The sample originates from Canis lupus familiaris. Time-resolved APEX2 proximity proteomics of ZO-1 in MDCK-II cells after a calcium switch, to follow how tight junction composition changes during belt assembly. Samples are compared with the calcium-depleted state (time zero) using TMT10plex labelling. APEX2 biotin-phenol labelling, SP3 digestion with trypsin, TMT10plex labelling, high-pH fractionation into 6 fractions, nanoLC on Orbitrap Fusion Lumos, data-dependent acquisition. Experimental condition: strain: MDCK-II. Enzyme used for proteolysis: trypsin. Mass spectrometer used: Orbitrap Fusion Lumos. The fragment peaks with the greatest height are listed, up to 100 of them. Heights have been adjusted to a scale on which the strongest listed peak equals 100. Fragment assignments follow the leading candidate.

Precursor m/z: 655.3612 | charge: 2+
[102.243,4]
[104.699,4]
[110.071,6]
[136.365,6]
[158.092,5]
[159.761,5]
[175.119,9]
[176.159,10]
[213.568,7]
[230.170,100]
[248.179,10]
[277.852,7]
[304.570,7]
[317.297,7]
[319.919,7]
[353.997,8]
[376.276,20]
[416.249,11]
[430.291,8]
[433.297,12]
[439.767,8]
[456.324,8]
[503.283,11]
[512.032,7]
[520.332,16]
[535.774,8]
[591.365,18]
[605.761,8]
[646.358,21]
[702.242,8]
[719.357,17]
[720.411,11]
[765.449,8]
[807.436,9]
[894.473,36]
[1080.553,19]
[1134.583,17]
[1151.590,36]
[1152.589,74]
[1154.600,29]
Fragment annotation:
y1 +K[+229.1629]	376.276
y2 +G	433.297
y3 +S	520.332
y4 +A	591.365
y5 +E	720.411
y6 +S	807.436
y7 +S	894.473
b1 +[+229.1629]-W	416.249
b2 +S	503.283
b4 +SE	719.357
p-H2O^2	646.358
whole tag	230.170
Peptide call: [+229.1629]-WSSEASGK[+229.1629] [99%]
Modified residues: a TMT 6/10/11-plex tag on the N-terminus and a TMT 6/10/11-plex tag on K8
Share of listed intensity explained: 45%
Bonds covered: 7 of 7
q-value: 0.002
Protein match: Transport and Golgi organization protein 1 homolog (MIA3, A0A8C0YZV3)
Protein's organism: Canis lupus
Observed mass: 1308.708 Da
Order taken from the database: none